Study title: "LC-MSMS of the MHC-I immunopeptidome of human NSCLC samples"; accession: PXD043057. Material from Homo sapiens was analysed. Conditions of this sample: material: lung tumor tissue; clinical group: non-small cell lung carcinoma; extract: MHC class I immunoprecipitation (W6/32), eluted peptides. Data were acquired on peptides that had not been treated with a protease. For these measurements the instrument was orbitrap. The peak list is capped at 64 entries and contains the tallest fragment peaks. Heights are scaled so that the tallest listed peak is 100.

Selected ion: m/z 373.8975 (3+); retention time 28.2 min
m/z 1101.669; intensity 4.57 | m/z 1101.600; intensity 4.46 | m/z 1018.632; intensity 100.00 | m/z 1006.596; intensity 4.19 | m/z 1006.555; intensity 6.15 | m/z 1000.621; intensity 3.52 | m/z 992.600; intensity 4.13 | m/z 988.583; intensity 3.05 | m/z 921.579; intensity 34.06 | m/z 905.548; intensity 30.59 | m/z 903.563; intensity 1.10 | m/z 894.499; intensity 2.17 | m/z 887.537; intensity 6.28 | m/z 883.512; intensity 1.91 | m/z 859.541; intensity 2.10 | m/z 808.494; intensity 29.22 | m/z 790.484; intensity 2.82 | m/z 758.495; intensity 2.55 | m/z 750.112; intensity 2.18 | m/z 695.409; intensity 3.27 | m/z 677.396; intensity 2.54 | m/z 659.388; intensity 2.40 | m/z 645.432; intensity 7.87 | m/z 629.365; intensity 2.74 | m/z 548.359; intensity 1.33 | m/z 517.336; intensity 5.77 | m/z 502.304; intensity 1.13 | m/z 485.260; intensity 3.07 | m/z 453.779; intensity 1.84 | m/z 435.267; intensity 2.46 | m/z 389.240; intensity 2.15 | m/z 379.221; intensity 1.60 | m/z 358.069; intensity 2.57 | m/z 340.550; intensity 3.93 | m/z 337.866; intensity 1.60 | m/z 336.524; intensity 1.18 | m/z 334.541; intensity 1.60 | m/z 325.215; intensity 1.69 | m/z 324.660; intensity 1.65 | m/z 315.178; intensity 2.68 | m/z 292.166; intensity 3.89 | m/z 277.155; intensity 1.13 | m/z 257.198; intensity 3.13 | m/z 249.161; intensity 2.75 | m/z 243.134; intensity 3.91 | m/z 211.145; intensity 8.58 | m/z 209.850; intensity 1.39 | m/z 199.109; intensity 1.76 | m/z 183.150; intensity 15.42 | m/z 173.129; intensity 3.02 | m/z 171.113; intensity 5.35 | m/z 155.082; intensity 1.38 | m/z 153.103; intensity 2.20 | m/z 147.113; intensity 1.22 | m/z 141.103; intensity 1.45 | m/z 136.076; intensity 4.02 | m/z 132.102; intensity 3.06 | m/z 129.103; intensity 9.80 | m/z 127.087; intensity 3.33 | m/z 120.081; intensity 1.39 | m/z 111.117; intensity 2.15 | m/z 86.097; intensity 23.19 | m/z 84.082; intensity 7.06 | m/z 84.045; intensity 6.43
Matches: {"TPLYKKKEL": "firm"}
Modifications: none; Formula: C53H90N12O14; Monoisotopic mass: 1118.6699 Da; Precursor error: +0.6 ppm; Bonds covered: 8 of 8; Protein match: Fibrillin-1 (FBN1, P35555); Protein positions: 2834-2842; Protein's organism: Homo sapiens; Precursor neutral mass: 1118.671 Da; Stretches of unproven order: none
Fragment ions:
m/z 1101.669; intensity 4.57; ann none | m/z 1101.600; intensity 4.46; ann none | m/z 1018.632; intensity 100.00; ann y(8)+ | m/z 1006.596; intensity 4.19; ann none | m/z 1006.555; intensity 6.15; ann none | m/z 1000.621; intensity 3.52; ann y(8)-H2O+ | m/z 992.600; intensity 4.13; ann none | m/z 988.583; intensity 3.05; ann b(8)+ | m/z 921.579; intensity 34.06; ann y(7)+ | m/z 905.548; intensity 30.59; ann none | m/z 903.563; intensity 1.10; ann y(7)-H2O+ | m/z 894.499; intensity 2.17; ann none | m/z 887.537; intensity 6.28; ann none | m/z 883.512; intensity 1.91; ann none | m/z 859.541; intensity 2.10; ann b(7)+ | m/z 808.494; intensity 29.22; ann y(6)+ | m/z 790.484; intensity 2.82; ann y(6)-H2O+ | m/z 758.495; intensity 2.55; ann int. PLYKKK | m/z 750.112; intensity 2.18; ann none | m/z 695.409; intensity 3.27; ann none | m/z 677.396; intensity 2.54; ann none | m/z 659.388; intensity 2.40; ann none | m/z 645.432; intensity 7.87; ann y(5)+ | m/z 629.365; intensity 2.74; ann none | m/z 548.359; intensity 1.33; ann int. YKKK | m/z 517.336; intensity 5.77; ann y(4)+ | m/z 502.304; intensity 1.13; ann int. PLYK | m/z 485.260; intensity 3.07; ann none | m/z 453.779; intensity 1.84; ann none | m/z 435.267; intensity 2.46; ann none | m/z 389.240; intensity 2.15; ann y(3)+ | m/z 379.221; intensity 1.60; ann none | m/z 358.069; intensity 2.57; ann none | m/z 340.550; intensity 3.93; ann none | m/z 337.866; intensity 1.60; ann none | m/z 336.524; intensity 1.18; ann none | m/z 334.541; intensity 1.60; ann none | m/z 325.215; intensity 1.69; ann none | m/z 324.660; intensity 1.65; ann none | m/z 315.178; intensity 2.68; ann none | m/z 292.166; intensity 3.89; ann int. YK | m/z 277.155; intensity 1.13; ann int. LY | m/z 257.198; intensity 3.13; ann int. KK | m/z 249.161; intensity 2.75; ann int. LY-CO | m/z 243.134; intensity 3.91; ann y(2)-H2O+ | m/z 211.145; intensity 8.58; ann int. PL | m/z 209.850; intensity 1.39; ann none | m/z 199.109; intensity 1.76; ann b(2)+ | m/z 183.150; intensity 15.42; ann int. PL-CO | m/z 173.129; intensity 3.02; ann none | m/z 171.113; intensity 5.35; ann a(2)+ | m/z 155.082; intensity 1.38; ann none | m/z 153.103; intensity 2.20; ann none | m/z 147.113; intensity 1.22; ann none | m/z 141.103; intensity 1.45; ann none | m/z 136.076; intensity 4.02; ann Imm-Y | m/z 132.102; intensity 3.06; ann y(1)+ | m/z 129.103; intensity 9.80; ann none | m/z 127.087; intensity 3.33; ann none | m/z 120.081; intensity 1.39; ann none | m/z 111.117; intensity 2.15; ann none | m/z 86.097; intensity 23.19; ann Imm-L/I | m/z 84.082; intensity 7.06; ann Imm-K-NH3 | m/z 84.045; intensity 6.43; ann Imm-E-H2O